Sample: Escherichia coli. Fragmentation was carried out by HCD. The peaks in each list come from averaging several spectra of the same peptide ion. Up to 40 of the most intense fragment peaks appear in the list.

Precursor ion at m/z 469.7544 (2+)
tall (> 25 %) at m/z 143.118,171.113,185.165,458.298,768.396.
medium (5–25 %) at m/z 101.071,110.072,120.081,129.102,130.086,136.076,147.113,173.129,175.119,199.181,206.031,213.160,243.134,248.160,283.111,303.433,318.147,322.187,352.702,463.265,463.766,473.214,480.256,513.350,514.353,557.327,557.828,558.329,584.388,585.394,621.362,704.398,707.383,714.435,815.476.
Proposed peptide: GIM[Oxidation]YPLTK
Probability correct: 99%
PTMs: oxidation on M3
Chemical formula: C43H71N9O12S
Theoretical neutral mass: 937.4943 Da
Share of listed intensity explained: 50%
Protein match: Membrane protein insertase YidC (yidC, P25714)
Taxon: Escherichia coli
Residues whose order the peaks leave open: G1-I2, P5-L6
Ions assigned:
m/z 129.102: y1-H2O
m/z 130.086: y1-NH3
m/z 136.076: imm(Y)
m/z 143.118: a2
m/z 147.113: y1
m/z 171.113: b2
m/z 248.160: y2
m/z 318.147: b3
m/z 458.298: y4
m/z 621.362: y5
m/z 704.398: y6-CH4SO
m/z 768.396: y6